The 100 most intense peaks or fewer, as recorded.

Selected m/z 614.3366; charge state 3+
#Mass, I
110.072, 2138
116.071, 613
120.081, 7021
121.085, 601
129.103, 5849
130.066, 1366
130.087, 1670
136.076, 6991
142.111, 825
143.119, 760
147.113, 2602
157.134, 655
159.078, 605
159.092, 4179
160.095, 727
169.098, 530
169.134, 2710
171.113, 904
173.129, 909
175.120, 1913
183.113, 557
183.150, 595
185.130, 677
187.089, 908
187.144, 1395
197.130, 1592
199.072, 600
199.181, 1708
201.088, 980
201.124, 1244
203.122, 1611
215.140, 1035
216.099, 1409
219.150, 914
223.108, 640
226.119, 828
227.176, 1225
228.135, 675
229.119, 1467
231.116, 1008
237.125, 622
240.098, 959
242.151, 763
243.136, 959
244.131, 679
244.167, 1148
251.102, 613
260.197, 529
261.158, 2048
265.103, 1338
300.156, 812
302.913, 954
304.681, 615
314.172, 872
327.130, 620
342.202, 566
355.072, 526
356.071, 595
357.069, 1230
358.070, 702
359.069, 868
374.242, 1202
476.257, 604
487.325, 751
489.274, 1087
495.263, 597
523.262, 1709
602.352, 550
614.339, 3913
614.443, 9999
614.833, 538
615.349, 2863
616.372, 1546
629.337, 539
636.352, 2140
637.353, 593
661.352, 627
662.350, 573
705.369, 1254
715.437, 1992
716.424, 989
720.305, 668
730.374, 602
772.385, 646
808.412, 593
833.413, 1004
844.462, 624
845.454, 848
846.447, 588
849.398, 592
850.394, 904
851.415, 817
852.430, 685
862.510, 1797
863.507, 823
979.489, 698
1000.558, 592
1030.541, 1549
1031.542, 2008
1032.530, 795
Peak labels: 147.113: y1 +K; 261.158: y2 +N; 374.242: y3 +I; 487.325: y4 +L; 244.167: y4²⁺; 616.372: y5 +E; 715.437: y6 +V; 862.510: y7 +F; 523.262: b5; 636.352: b6 +L; 979.489: b9 +SQQ; 129.103: y1-H2O; 130.087: y1-NH3; 244.131: y2-NH3; 705.369: b7-H2O; 833.413: b8-H2O; 614.339: parent³⁺; 342.202: VEL internal; 489.274: FVEL internal; 110.072: imm(H); 120.081: imm(F); 121.085: imm(F) isotope; 637.353: b6 isotope; 863.507: y7 isotope
Interpretation: TQHGVLSQQFVELINK (0.99)
Mods: none | Error: +2.0 ppm | Backbone bonds with an ion: 9 of 15 | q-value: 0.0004 | Protein match: Syntaxin-4 (STX4, Q12846) | Residues: 125-140 | Protein's organism: Homo sapiens | Observed mass: 1839.988 Da

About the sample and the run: The sample originates from Homo sapiens. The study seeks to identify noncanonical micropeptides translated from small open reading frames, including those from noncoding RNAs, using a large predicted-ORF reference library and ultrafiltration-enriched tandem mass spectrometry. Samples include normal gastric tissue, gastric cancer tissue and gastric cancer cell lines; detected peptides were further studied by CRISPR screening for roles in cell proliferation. Enzyme used for proteolysis: trypsin. How were the spectra acquired? On Orbitrap Fusion Lumos, using HCD.